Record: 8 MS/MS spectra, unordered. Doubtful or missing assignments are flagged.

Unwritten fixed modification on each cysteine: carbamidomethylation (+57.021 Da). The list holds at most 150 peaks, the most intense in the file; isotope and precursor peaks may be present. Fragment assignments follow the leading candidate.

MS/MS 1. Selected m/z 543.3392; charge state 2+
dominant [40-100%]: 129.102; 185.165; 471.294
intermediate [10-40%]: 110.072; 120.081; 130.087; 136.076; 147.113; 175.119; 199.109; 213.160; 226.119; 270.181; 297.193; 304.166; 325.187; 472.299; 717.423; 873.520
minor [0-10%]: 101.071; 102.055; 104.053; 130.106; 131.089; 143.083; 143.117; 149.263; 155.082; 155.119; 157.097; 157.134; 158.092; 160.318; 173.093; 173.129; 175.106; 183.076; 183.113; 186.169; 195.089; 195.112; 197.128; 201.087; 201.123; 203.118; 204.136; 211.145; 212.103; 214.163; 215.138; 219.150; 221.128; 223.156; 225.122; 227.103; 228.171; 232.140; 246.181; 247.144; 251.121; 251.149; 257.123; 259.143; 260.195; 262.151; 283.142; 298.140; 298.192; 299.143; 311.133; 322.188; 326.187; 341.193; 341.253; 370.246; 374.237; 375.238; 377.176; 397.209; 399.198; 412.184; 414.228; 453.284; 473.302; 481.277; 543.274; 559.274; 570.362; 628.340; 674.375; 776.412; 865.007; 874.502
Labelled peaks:
- 147.11: y1 +K
- 246.18: y2 +V
- 374.24: y4 +GA
- 471.29: y5 +P
- 570.36: y6 +V
- 717.42: y7 +F
- 873.52: y9 +GV
- 213.16: b2 +LV
- 270.18: b3 +G
- 129.10: y1-H2O
- 130.09: y1-NH3
- 228.17: y2-H2O
- 185.17: a2
- 155.08: PG internal
- 157.10: VG internal
- 197.13: VP internal
- 219.15: VF-CO internal
- 226.12: PGA internal
- 247.14: VF internal
- 304.17: GVF internal
- 325.19: VPGA internal
- 120.08: imm(F)
- 130.11: y1-H2O iso1
- 131.09: y1-NH3 iso1
- 186.17: a2 iso1
- 214.16: b2 iso1
- 326.19: VPGA internal iso1
- 472.30: y5 iso1
- 473.30: y5 iso2
Candidate: LVGVFVPGAVK (99%)
Precursor error: -0.6 ppm; Precursor neutral mass: 1084.664 Da

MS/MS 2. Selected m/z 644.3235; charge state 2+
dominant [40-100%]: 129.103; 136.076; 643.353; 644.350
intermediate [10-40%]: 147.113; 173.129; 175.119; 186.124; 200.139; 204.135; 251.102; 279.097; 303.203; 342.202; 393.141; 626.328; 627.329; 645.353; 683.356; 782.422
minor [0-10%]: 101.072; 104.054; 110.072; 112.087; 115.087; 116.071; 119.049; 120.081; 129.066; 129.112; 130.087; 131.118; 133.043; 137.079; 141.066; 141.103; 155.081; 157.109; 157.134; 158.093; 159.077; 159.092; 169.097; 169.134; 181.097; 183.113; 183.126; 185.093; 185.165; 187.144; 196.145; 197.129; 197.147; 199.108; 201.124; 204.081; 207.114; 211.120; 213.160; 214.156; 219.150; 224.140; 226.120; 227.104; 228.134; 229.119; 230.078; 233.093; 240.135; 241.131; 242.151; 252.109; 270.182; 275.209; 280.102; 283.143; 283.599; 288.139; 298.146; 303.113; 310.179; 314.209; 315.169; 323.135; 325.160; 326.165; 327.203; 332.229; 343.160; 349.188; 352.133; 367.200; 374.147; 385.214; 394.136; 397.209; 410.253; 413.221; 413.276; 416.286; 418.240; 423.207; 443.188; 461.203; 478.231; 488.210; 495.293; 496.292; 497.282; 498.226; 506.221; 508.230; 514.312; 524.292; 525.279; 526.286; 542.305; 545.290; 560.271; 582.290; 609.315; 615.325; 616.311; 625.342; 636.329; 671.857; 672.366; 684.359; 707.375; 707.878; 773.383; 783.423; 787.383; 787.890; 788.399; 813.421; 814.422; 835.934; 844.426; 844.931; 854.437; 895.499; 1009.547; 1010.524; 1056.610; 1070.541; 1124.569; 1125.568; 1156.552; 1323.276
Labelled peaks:
- 147.11: y1 +K
- 275.21: y2 +K
- 332.23: y3 +G
- 495.29: y4 +Y
- 626.33: y5 +M
- 683.36: y6 +G
- 782.42: y7 +V
- 895.50: y8 +L
- 1009.55: y9 +N
- 1124.57: y10 +D
- 279.10: b2 +YD
- 393.14: b3 +N
- 506.22: b4 +L
- 129.10: y1-H2O
- 130.09: y1-NH3
- 609.32: y5-NH3
- 488.21: b4-H2O
- 251.10: a2
- 478.23: a4
- 270.18: LVG internal
- 288.14: VGM internal
- 327.20: NLV internal
- 343.16: DNL internal
- 349.19: YGK internal
- 352.13: GMY internal
- 104.05: imm(M)
- 136.08: imm(Y)
- 137.08: imm(Y) iso1
- 280.10: b2 iso1
- 496.29: y4 iso1
- 627.33: y5 iso1
- 684.36: y6 iso1
- 783.42: y7 iso1
- 1125.57: y10 iso1
Candidate: YDNLVGMYGKK (99%)
Precursor error: -0.4 ppm; Precursor neutral mass: 1286.632 Da

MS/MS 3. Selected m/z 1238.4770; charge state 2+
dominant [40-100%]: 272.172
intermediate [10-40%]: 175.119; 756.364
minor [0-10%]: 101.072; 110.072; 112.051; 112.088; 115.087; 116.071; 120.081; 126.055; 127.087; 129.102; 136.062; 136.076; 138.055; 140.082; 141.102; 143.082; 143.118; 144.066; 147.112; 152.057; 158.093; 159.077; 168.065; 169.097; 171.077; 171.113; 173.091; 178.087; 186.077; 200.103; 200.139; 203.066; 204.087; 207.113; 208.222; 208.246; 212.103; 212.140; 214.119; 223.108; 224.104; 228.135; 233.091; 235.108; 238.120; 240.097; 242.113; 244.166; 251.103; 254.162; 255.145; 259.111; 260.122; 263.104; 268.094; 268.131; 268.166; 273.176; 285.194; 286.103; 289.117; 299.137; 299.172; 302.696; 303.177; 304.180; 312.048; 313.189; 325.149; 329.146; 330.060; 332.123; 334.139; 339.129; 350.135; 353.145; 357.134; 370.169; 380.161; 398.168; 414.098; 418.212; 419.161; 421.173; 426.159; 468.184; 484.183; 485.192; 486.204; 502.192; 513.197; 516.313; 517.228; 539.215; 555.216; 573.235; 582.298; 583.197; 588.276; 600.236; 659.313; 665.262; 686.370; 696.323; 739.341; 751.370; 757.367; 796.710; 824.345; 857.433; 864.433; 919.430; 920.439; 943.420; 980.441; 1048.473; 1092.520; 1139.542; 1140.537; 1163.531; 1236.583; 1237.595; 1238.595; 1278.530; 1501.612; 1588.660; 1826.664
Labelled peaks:
- 175.12: y1 +R
- 272.17: y2 +P
- 588.28: y5 +SND
- 659.31: y6 +A
- 756.36: y7 +P
- 919.43: y8 +Y
- 1048.47: y9 +E
- 1278.53: y11 +DD
- 251.10: b2 +YS
- 398.17: b3 +F
- 513.20: b4 +D
- 600.24: b5 +S
- 158.09: y1-NH3
- 254.16: y2-H2O
- 255.15: y2-NH3
- 370.17: y3-NH3
- 739.34: y7-NH3
- 233.09: b2-H2O
- 380.16: b3-H2O
- 223.11: a2
- 141.10: PA-CO internal
- 159.08: AS internal
- 169.10: PA internal
- 173.09: TA internal
- 203.07: DS internal
- 207.11: SF-CO internal
- 235.11: SF internal
- 242.11: STA-H2O internal
- 260.12: STA internal
- 263.10: FD internal
- 332.12: SFD-H2O internal
- 350.14: SFD internal
- 112.09: imm(R-NH3)
- 120.08: imm(F)
- 136.08: imm(Y)
- 273.18: y2 iso1
- 757.37: y7 iso1
- 920.44: y8 iso1
Candidate: YSFDSTASTS(ph)ADDEYPASNDPR (35%); YSFDSTAS(ph)TSADDEYPASNDPR (25%); YSFDSTAST(ph)SADDEYPASNDPR (15%); YSFDST(ph)ASTSADDEYPASNDPR (10%)
The site of the modification is ambiguous.
Precursor neutral mass: 2474.939 Da

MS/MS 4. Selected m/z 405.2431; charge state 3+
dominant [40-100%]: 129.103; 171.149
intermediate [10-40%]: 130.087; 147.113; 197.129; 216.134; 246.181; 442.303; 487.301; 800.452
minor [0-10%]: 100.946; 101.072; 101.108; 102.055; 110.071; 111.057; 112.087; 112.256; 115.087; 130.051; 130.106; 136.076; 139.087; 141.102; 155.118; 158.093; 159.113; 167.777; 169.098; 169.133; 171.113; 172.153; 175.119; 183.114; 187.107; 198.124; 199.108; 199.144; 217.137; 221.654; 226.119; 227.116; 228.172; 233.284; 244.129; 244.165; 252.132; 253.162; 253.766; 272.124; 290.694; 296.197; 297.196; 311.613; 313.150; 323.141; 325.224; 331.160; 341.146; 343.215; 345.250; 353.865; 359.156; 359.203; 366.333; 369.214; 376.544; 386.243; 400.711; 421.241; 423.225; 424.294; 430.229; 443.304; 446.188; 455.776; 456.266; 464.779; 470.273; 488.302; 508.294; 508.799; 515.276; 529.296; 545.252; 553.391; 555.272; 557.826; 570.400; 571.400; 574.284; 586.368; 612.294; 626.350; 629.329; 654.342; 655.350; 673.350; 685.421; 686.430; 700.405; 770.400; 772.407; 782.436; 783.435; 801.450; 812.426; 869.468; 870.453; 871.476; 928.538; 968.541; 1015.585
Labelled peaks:
- 147.11: y1 +K
- 246.18: y2 +V
- 345.25: y3 +V
- 442.30: y4 +P
- 221.65: y4^2+
- 570.40: y5 +K
- 685.42: y6 +D
- 343.22: y6^2+
- 800.45: y7 +D
- 928.54: y8 +K
- 464.78: y8^2+
- 1015.59: y9 +S
- 508.29: y9^2+
- 557.83: y10^2+ +V
- 199.14: b2 +VV
- 529.30: b5 +SKD
- 772.41: b7 +DK
- 869.47: b8 +P
- 968.54: b9 +V
- 129.10: y1-H2O
- 130.09: y1-NH3
- 228.17: y2-H2O
- 424.29: y4-H2O
- 782.44: y7-H2O
- 455.78: y8-H2O^2+
- 456.27: y8-NH3^2+
- 171.15: a2
- 159.11: VS-CO internal
- 169.10: VS-H2O internal
- 169.13: PV-CO internal
- 187.11: VS internal
- 197.13: PV internal
- 198.12: SK-H2O internal
- 216.13: SK internal
- 244.13: KD internal
- 296.20: PVV internal
- 313.15: SKD-H2O internal
- 325.22: KPV internal
- 331.16: SKD internal
- 359.16: KDD internal
- 430.23: VSKD internal
- 446.19: SKDD internal
- 101.11: imm(K)
- 130.11: y1-H2O iso1
- 172.15: a2 iso1
- 217.14: SK internal iso1
- 443.30: y4 iso1
- 508.80: y9^2+ iso1
- 571.40: y5 iso1
- 686.43: y6 iso1
- 783.44: y7-H2O iso1
- 801.45: y7 iso1
Candidate: VVSKDDKPVVK (99%)
Precursor error: -0.3 ppm; Precursor neutral mass: 1212.707 Da

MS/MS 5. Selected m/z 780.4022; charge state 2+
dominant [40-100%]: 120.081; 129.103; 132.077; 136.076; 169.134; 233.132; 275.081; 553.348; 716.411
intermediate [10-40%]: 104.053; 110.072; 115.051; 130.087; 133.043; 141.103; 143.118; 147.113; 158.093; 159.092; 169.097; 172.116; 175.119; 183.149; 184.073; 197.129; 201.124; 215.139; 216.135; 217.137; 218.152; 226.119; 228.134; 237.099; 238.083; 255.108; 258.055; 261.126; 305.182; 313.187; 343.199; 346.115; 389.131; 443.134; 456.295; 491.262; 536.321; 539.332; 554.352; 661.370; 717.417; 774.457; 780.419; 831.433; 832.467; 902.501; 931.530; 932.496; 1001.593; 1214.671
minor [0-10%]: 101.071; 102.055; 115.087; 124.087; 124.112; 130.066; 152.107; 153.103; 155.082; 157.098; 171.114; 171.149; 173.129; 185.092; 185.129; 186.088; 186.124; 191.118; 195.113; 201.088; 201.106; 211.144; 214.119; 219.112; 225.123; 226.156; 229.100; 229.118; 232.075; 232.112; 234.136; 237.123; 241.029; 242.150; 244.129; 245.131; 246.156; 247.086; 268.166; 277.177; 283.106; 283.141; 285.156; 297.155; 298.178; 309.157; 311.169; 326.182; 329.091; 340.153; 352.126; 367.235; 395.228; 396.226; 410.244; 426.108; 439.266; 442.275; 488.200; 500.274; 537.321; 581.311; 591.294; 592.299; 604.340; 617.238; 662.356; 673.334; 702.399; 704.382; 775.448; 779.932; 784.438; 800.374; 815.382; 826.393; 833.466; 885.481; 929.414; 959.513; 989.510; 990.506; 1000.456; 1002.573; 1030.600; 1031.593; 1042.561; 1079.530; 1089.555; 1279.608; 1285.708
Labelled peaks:
- 147.11: y1 +K
- 218.15: y2 +A
- 305.18: y3 +S
- 491.26: y4 +W
- 604.34: y5 +L
- 661.37: y6 +G
- 774.46: y7 +L
- 902.50: y8 +Q
- 1001.59: y9 +V
- 1214.67: y12 +GGV
- 1285.71: y13 +A
- 275.08: b2 +NC
- 346.12: b3 +A
- 129.10: y1-H2O
- 130.09: y1-NH3
- 201.12: y2-NH3
- 885.48: y8-NH3
- 258.06: b2-NH3
- 329.09: b3-NH3
- 443.13: b5-NH3
- 247.09: a2
- 186.09: AGG internal
- 214.12: GGV internal
- 285.16: AGGV internal
- 313.19: GGVV internal
- 101.07: imm(Q)
- 133.04: imm(C(cam))
- 159.09: imm(W)
Candidate: NCAGGVVQLGLWSAK (99%)
Precursor error: -1.8 ppm; Precursor neutral mass: 1558.790 Da

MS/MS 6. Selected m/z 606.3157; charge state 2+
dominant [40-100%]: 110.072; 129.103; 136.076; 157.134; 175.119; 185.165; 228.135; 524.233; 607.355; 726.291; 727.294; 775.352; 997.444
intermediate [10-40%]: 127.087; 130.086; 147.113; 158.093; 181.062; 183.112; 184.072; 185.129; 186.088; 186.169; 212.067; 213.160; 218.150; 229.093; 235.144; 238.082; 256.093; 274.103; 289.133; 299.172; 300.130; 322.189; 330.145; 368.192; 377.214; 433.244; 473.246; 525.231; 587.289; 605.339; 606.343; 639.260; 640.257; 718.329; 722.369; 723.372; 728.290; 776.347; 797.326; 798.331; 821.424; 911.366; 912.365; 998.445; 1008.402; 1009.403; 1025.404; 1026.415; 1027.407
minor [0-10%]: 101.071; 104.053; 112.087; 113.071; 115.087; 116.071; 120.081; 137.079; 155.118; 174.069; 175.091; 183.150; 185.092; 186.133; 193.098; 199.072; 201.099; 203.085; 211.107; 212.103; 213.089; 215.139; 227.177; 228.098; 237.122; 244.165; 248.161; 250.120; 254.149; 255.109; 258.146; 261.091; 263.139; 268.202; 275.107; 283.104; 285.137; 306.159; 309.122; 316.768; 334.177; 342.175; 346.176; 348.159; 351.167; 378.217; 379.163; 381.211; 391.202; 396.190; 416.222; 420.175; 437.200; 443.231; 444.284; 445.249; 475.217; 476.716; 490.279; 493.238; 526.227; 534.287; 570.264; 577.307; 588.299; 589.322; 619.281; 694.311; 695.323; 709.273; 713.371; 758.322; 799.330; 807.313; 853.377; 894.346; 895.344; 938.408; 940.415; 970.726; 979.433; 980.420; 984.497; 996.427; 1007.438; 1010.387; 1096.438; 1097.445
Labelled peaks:
- 147.11: y1 +K
- 248.16: y2 +T
- 433.24: y4 +NA
- 534.29: y5 +T
- 722.37: y7 +ST
- 821.42: y8 +V
- 984.50: y9 +Y
- 228.14: b2 +LN
- 391.20: b3 +Y
- 577.31: b5 +VS
- 129.10: y1-H2O
- 130.09: y1-NH3
- 416.22: y4-NH3
- 211.11: b2-NH3
- 473.25: b4-NH3
- 136.08: imm(Y)
- 137.08: imm(Y) iso1
- 723.37: y7 iso1
Candidate: LNYVSTTNATK (99%)
Precursor error: -2.1 ppm; Precursor neutral mass: 1210.617 Da

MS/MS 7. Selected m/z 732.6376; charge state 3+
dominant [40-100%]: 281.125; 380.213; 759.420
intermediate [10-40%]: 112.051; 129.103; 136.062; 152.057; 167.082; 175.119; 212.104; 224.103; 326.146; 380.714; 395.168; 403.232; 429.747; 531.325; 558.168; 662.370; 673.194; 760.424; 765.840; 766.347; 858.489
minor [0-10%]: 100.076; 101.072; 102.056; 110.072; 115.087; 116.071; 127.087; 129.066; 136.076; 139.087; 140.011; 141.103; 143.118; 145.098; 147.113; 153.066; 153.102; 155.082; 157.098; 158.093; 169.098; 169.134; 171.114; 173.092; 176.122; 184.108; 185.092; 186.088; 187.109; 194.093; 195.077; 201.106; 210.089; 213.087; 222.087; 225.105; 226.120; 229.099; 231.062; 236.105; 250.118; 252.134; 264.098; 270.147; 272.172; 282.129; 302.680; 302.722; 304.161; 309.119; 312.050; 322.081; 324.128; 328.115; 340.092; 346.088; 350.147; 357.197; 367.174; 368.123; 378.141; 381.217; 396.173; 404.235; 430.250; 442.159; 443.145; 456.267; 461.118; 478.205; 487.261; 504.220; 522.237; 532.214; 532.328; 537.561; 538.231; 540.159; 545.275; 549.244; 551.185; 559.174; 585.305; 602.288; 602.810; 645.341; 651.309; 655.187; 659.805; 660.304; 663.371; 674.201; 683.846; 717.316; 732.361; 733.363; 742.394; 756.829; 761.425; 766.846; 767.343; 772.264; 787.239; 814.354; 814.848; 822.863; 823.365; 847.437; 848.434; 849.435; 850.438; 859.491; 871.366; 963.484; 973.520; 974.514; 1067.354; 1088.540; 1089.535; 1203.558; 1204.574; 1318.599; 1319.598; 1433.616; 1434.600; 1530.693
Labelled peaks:
- 175.12: y1 +R
- 304.16: y2 +E
- 403.23: y3 +V
- 531.33: y4 +K
- 662.37: y5 +M
- 759.42: y6 +P
- 380.21: y6^2+
- 858.49: y7 +V
- 429.75: y7^2+
- 973.52: y8 +D
- 487.26: y8^2+
- 1088.54: y9 +D
- 1203.56: y10 +D
- 602.29: y10^2+
- 1318.60: y11 +D
- 659.81: y11^2+
- 1433.62: y12 +D
- 717.32: y12^2+
- 1530.69: y13 +P
- 765.84: y13^2+
- 822.86: y14^2+ +N
- 173.09: b2 +AT
- 340.09: b3 +S(ph)
- 551.19: b5 +PN
- 158.09: y1-NH3
- 645.34: y5-NH3
- 742.39: y6-NH3
- 756.83: y13-H2O^2+
- 814.35: y14-NH3^2+
- 871.37: y15-NH3^2+
- 155.08: b2-H2O
- 322.08: b3-H2O
- 145.10: a2
- 184.11: PN-CO internal
- 185.09: PD-CO internal
- 201.11: PM-CO internal
- 212.10: PN internal
- 213.09: PD internal
- 229.10: PM internal
- 231.06: DD internal
- 326.15: PNN internal
- 328.12: PDD internal
- 346.09: DDD internal
- 357.20: PMK internal
- 442.16: NPDD internal
- 456.27: VPMK internal
- 461.12: DDDD internal
- 558.17: PDDDD internal
- 585.31: PMKVE internal
- 673.19: PDDDDD internal
- 102.06: imm(E)
- 176.12: y1 iso1
- 380.71: y6^2+ iso1
- 381.22: y6^2+ iso2
- 404.24: y3 iso1
- 430.25: y7^2+ iso1
- 532.33: y4 iso1
- 559.17: PDDDD internal iso1
- 660.30: y11^2+ iso1
- 663.37: y5 iso1
- 674.20: PDDDDD internal iso1
- 760.42: y6 iso1
- 761.43: y6 iso2
- 766.35: y13^2+ iso1
- 766.85: y13^2+ iso2
- 767.34: y13^2+ iso3
- 823.37: y14^2+ iso1
- 859.49: y7 iso1
- 1089.54: y9 iso1
- 1319.60: y11 iso1
Candidate: ATS(ph)PNNPDDDDDVPMKVER as its M+1 isotope (90%)
Precursor neutral mass: 2194.891 Da (M+1 peak)

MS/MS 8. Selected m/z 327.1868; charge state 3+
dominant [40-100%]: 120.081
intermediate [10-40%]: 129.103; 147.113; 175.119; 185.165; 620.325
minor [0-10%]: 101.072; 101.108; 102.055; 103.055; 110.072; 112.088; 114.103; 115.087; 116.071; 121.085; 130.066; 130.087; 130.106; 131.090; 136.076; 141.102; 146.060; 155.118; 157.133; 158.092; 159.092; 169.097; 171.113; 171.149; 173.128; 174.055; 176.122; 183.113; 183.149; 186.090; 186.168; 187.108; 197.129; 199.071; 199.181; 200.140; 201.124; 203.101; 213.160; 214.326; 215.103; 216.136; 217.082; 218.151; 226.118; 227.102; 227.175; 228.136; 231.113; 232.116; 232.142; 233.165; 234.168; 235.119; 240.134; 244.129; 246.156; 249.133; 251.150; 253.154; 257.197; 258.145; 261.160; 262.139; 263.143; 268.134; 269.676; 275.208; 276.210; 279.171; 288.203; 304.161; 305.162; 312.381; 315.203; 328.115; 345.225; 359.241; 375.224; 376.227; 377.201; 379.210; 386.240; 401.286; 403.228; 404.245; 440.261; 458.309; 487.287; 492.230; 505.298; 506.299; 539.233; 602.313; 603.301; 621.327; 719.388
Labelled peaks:
- 147.11: y1 +K
- 275.21: y2 +K
- 505.30: y4 +TE
- 253.15: y4^2+
- 620.33: y5 +D
- 719.39: y6 +V
- 261.16: b2 +FL
- 129.10: y1-H2O
- 130.09: y1-NH3
- 257.20: y2-H2O
- 386.24: y3-H2O
- 487.29: y4-H2O
- 602.31: y5-H2O
- 603.30: y5-NH3
- 233.17: a2
- 185.17: LV-CO internal
- 187.11: VD-CO internal
- 199.07: DT-H2O internal
- 213.16: LV internal
- 215.10: VD internal
- 217.08: DT internal
- 240.13: EK-H2O internal
- 258.15: EK internal
- 101.11: imm(K)
- 102.06: imm(E)
- 120.08: imm(F)
- 121.09: imm(F) iso1
- 130.11: y1-H2O iso1
- 131.09: y1-NH3 iso1
- 186.17: LV-CO internal iso1
- 234.17: a2 iso1
- 276.21: y2 iso1
- 506.30: y4 iso1
- 621.33: y5 iso1
Candidate: FLVDTEKK (99%)
Precursor error: -0.0 ppm; Precursor neutral mass: 978.539 Da

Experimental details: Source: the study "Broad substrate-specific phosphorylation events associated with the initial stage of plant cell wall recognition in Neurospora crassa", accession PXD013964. The origin of the sample is Neurospora crassa. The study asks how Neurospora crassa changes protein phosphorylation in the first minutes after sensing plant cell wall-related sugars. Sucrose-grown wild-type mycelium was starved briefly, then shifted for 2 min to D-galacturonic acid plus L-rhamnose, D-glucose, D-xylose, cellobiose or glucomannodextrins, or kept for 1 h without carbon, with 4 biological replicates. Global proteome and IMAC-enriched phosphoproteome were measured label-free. enzyme=trypsin. MS instrument: Q Exactive.